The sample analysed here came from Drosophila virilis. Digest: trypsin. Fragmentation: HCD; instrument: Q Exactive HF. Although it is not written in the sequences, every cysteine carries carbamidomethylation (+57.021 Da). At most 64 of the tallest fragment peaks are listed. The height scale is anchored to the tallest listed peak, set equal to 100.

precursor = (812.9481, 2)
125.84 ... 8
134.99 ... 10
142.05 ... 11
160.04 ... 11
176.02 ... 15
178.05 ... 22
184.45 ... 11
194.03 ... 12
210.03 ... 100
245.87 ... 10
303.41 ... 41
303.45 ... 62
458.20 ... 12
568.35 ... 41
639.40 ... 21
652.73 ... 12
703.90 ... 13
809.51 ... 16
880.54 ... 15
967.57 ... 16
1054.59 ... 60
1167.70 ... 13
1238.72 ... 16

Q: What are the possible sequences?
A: MSPAAISSAGIAPPAKR, near certain

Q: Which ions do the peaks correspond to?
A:
m/z 458.20: b5
m/z 568.35: y5
m/z 639.40: y6
m/z 703.90: y15 2+
m/z 809.51: y8
m/z 880.54: y9
m/z 967.57: y10
m/z 1054.59: y11
m/z 1167.70: y12
m/z 1238.72: y13

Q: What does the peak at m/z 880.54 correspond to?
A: It is y9 at m/z 880.54: the last 9 residues (AGIAPPAKR), charge 1+.

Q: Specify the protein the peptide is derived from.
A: Uncharacterized protein, isoform C (Dvir\GJ13558, A0A0Q9WIG9), residues 543 to 559.

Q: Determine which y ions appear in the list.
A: y5, y6, y8, y9, y10, y11, y12, y13 and y15.

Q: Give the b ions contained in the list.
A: b5.